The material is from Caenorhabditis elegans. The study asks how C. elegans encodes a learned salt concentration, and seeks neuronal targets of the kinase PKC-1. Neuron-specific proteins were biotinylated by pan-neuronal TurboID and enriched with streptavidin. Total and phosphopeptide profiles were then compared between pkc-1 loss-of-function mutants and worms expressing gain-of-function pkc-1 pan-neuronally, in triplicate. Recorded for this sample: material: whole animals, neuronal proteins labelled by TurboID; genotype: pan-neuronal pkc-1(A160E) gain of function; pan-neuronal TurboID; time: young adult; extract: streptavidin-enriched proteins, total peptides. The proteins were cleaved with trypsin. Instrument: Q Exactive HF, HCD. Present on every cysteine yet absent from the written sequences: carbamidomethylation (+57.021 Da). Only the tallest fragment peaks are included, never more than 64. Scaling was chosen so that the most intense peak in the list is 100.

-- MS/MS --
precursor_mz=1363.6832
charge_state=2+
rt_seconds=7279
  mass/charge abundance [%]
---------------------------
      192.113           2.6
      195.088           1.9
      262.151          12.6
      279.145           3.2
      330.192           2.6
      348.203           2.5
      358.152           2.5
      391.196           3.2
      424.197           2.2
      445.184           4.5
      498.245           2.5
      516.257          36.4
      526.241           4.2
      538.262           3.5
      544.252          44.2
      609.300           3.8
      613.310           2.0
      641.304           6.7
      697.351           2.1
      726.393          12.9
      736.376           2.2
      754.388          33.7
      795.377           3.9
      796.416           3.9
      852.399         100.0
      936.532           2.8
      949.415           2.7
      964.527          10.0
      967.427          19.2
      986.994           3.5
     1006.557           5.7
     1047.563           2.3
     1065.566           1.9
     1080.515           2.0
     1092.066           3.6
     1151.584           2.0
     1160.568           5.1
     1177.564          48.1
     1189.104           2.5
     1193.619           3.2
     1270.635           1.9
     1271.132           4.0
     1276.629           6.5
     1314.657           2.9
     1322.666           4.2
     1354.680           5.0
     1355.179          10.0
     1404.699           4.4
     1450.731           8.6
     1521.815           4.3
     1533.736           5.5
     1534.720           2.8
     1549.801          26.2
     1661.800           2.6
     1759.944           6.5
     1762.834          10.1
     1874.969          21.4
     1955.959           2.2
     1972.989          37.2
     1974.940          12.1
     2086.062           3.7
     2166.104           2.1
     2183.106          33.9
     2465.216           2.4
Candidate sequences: {"VSYGHPLPITQEQVPLN[+0.9840]GWAFESR": 0.99}
PTMs: deamidation on N17
Formula: C125H184N32O37
Calculated monoisotopic mass: 2725.3500 Da
Precursor mass error: +0.7 ppm
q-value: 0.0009
Protein: Propionyl-CoA carboxylase alpha chain, mitochondrial (pcca-1, Q19842)
Species: Caenorhabditis elegans
Observed mass: 2725.352 Da
Residues the ladder does not order: V1-S2, G4-H5, P8-I9, S23-R24
Labelled peaks:
ion	m/z
internal GH	195.088
y2	262.151
internal HPL	348.203
internal YGH	358.152
y3	391.196
internal SYGH	445.184
a5	516.257
b5-H2O	526.241
y4	538.262
b5	544.252
y5	609.300
a6	613.310
b6	641.304
internal PITQEQ	697.351
a7	726.393
b7-H2O	736.376
b7	754.388
y6	795.377
y7	852.399
a9	936.532
y8-H2O	949.415
b9	964.527
y8	967.427
y17++	986.994
b10-H2O	1047.563
b10	1065.566
y9	1080.515
y19++	1092.066
y20-H2O++	1151.584
y10	1177.564
y21++	1189.104
b11	1193.619
y22++	1270.635
y22++ M+1	1271.132
y11	1276.629
b12	1322.666
parent-H2O++	1354.680
parent-NH3++	1355.179
y12	1404.699
b13	1450.731
a14	1521.815
y13	1533.736
b14	1549.801
y14	1661.800
b16	1759.944
y15	1762.834
b17	1874.969
y17-NH3	1955.959
y17	1972.989
y18	2086.062
y19-NH3	2166.104
y19	2183.106
b22	2465.216